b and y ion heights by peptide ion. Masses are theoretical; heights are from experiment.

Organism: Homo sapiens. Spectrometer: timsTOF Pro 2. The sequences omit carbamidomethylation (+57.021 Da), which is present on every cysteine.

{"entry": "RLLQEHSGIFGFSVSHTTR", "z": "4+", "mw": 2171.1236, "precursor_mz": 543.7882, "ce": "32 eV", "m_z": [276.1666, 301.1562, 377.2143, 383.2765, 389.2219, 432.7379, 461.2487, 467.7407, 511.3351, 514.2732, 517.7907, 569.7856, 601.3052, 619.8356, 640.3777, 693.3699, 700.3737, 736.8859, 777.4366, 787.4057, 921.4901, 991.4955, 1034.5741, 1138.5640], "height": [67, 36, 29, 72, 47, 32, 100, 63, 8, 35, 64, 20, 93, 45, 36, 18, 31, 54, 30, 36, 18, 12, 22, 19], "label": ["y2+", "y5++", "y3+", "b3+", "b6++", "b7++", "b8++", "y8++", "b4+", "y4+", "b9++", "y10++", "y5+", "b11++", "b5+", "b12++", "y6+", "b13++", "b6+", "y7+", "b8+", "y9+", "b9+", "y10+"]}

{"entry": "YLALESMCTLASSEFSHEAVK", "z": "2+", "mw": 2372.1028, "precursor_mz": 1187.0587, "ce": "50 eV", "m_z": [317.2183, 348.1918, 590.3184, 670.3519, 677.3505, 946.4629, 1120.5270, 1191.5641, 1253.5905, 1304.6481, 1565.7264], "height": [10, 30, 100, 17, 27, 8, 9, 33, 19, 9, 20], "label": ["y3+", "b3+", "b5+", "y6+", "b6+", "y8+", "y10+", "y11+", "b11+", "y12+", "y14+"]}

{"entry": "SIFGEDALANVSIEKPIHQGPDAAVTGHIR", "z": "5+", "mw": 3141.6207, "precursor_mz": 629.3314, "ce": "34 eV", "m_z": [482.2834, 518.7803, 547.2911, 583.3311, 679.8499, 682.3995, 720.3199, 736.3918, 753.4366, 784.9182, 824.4737, 848.9657, 913.4870, 939.5007, 970.0291, 1013.5450, 1036.5535, 1063.0792, 1093.5748, 1120.1007, 1155.6193, 1221.6334, 1358.6924, 1568.8292], "height": [70, 51, 59, 64, 97, 47, 60, 20, 39, 35, 78, 12, 51, 61, 86, 56, 27, 25, 80, 100, 59, 44, 21, 23], "label": ["y4+", "y10++", "y11++", "y5+", "y13++", "y6+", "b7+", "y14++", "y7+", "y15++", "y8+", "y16++", "y17++", "y9+", "y18++", "y19++", "y10+", "y20++", "y11+", "y21++", "y22++", "y12+", "y13+", "y15+"]}

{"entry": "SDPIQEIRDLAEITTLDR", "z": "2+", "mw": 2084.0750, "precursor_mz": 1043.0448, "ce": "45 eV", "m_z": [783.3883, 1031.5731, 1054.5164, 1146.6001, 1167.6005], "height": [100, 14, 14, 25, 71], "label": ["b7+", "y9+", "b9+", "y10+", "b10+"]}

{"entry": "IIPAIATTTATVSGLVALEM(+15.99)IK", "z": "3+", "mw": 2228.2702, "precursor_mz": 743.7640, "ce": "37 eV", "m_z": [395.2653, 410.2359, 536.2748, 649.3589, 720.3961, 989.5700, 1076.6021, 1175.6704], "height": [36, 100, 9, 20, 42, 9, 9, 25], "label": ["b4+", "y7++", "y4+", "y5+", "y6+", "y9+", "y10+", "y11+"]}

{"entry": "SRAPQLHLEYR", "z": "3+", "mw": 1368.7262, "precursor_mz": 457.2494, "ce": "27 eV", "m_z": [244.1404, 270.6481, 315.1775, 338.1823, 359.1876, 395.7196, 415.7296, 452.2616, 467.2249, 516.7829, 528.2853, 540.2889, 580.3090, 653.3729, 717.3679, 790.4318, 830.4519, 1032.5585], "height": [36, 48, 42, 72, 14, 32, 39, 29, 100, 7, 8, 57, 90, 37, 27, 41, 5, 11], "label": ["b2+", "b5++", "b3+", "y2+", "y5++", "b7++", "y6++", "b8++", "y3+", "b9++", "y8++", "b5+", "y4+", "b6+", "y5+", "b7+", "y6+", "b9+"]}

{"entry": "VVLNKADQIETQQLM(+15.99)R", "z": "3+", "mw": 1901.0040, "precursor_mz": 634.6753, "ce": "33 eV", "m_z": [426.2711, 435.2384, 563.2970, 670.3644, 691.3556, 792.4033, 868.4887, 921.4459, 1348.6526], "height": [30, 43, 100, 12, 61, 57, 28, 28, 33], "label": ["b4+", "y3+", "y4+", "b12++", "y5+", "y6+", "b8+", "y7+", "y11+"]}

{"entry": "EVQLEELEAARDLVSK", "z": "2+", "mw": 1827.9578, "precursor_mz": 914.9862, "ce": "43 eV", "m_z": [234.1448, 333.2133, 357.1768, 446.2973, 470.2609, 561.3243, 599.3035, 717.4254, 788.4625, 841.4302, 859.4996, 970.4728, 988.5422, 1101.6262, 1112.5470, 1230.6688, 1268.6481, 1359.7114, 1383.6750, 1472.7955, 1595.8275], "height": [47, 100, 34, 61, 21, 24, 26, 22, 29, 32, 21, 13, 32, 39, 9, 55, 9, 18, 12, 30, 9], "label": ["y2+", "y3+", "b3+", "y4+", "b4+", "y5+", "b5+", "y6+", "y7+", "b7+", "y8+", "b8+", "y9+", "y10+", "b10+", "y11+", "b11+", "y12+", "b12+", "y13+", "b14+"]}

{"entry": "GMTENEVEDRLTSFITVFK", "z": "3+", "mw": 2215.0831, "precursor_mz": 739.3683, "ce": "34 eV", "m_z": [294.1812, 377.7285, 393.2496, 494.2973, 606.3610, 607.3813, 663.8745, 728.3958, 754.4498, 777.9299, 841.4818, 842.4512, 899.4727, 963.9940, 1014.5178, 1080.0381], "height": [69, 35, 96, 15, 39, 22, 95, 91, 46, 100, 72, 14, 70, 93, 59, 49], "label": ["y2+", "y6++", "y3+", "y4+", "y10++", "y5+", "y11++", "y12++", "y6+", "y13++", "y7+", "y14++", "y15++", "y16++", "y17++", "y18++"]}

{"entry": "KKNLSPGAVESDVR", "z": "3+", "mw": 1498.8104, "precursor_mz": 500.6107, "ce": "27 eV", "m_z": [274.1874, 371.2401, 388.2009, 389.2143, 398.7374, 448.2716, 465.2380, 476.2463, 484.3242, 508.7540, 512.7929, 571.3562, 605.2889, 704.3574, 725.4304, 775.3945, 796.4676, 832.4159, 895.5359, 929.4687, 1024.5786], "height": [59, 6, 54, 35, 51, 38, 52, 6, 18, 31, 52, 29, 100, 71, 6, 29, 19, 28, 6, 24, 6], "label": ["y2+", "b3+", "y7++", "y3+", "b8++", "b9++", "y9++", "y4+", "b4+", "y10++", "b10++", "b5+", "y5+", "y6+", "b7+", "y7+", "b8+", "y8+", "b9+", "y9+", "b10+"]}

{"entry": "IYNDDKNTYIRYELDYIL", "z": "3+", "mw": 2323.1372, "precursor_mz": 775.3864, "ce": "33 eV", "m_z": [245.1860, 391.1976, 408.2493, 506.2245, 621.2515, 698.8464, 780.3781, 844.8994, 863.3893, 958.9549, 964.4371, 1024.5022, 1040.4866, 1097.0286, 1396.6855], "height": [27, 6, 6, 56, 22, 14, 12, 8, 14, 41, 6, 43, 100, 49, 13], "label": ["y2+", "b3+", "y3+", "b4+", "b5+", "b11++", "b12++", "b13++", "b7+", "b15++", "b8+", "y16++", "b16++", "b17++", "b11+"]}